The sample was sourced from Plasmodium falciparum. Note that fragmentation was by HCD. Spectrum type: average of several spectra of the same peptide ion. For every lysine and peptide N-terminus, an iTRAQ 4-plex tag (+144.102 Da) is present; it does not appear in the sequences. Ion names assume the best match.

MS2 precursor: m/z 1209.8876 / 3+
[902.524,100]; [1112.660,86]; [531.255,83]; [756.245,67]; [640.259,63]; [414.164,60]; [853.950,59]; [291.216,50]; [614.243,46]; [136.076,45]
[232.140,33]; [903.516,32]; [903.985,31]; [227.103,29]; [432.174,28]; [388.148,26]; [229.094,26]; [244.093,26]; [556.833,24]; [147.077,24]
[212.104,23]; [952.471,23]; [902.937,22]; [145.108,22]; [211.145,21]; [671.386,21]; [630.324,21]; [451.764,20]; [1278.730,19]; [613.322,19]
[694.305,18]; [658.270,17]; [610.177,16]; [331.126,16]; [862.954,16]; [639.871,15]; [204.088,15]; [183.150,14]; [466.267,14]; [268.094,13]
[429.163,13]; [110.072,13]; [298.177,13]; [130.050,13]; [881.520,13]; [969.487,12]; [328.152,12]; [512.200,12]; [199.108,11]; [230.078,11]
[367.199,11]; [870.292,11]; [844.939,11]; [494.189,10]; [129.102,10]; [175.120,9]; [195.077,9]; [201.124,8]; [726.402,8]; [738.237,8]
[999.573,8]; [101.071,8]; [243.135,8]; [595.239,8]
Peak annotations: 147.077 = y1+ | 756.245 = y6+ | 870.292 = y7+ | 232.140 = b1+ | 531.255 = b4+ | 630.324 = b5+ | 902.524 = b6+ | 451.764 = b6++ | 999.573 = b7+ | 1112.660 = b8+ | 556.833 = b8++ | 902.937 = b14++ | 952.471 = b15++ | 130.050 = y1-NH3+ | 244.093 = y2-H2O+ | 331.126 = y3-H3PO4+ | 432.174 = y4-H3PO4+ | 658.270 = y6-H3PO4+ | 738.237 = y6-H2O+ | 1278.730 = b10-H3PO4+ | 639.871 = b10-H3PO4++ | 853.950 = b14-H3PO4++ | 183.150 = int. PL-CO | 199.108 = int. PE-CO | 201.124 = int. LS | 211.145 = int. PL | 212.104 = int. NP | 227.103 = int. PE | 243.135 = int. EI | 298.177 = int. PLS | 328.152 = int. PET | 429.163 = int. PDTD | 610.177 = int. PETS[+79.9663]D | 613.322 = int. PLSSVE | 671.386 = int. PSDVK | 101.071 = imm Q | 145.108 = tag ion | 903.516 = b6+ iso1
Proposed sequence: SPSDVKPLPS[+79.9663]PDTDVPLSSVEIENPETS[+79.9663]DQ
Certainty: 0.75
Could also be: SPSDVKPLPS[+79.9663]PDTDVPLSSVEIENPET[+79.9663]SDQ [0.10]
Localization is not certain.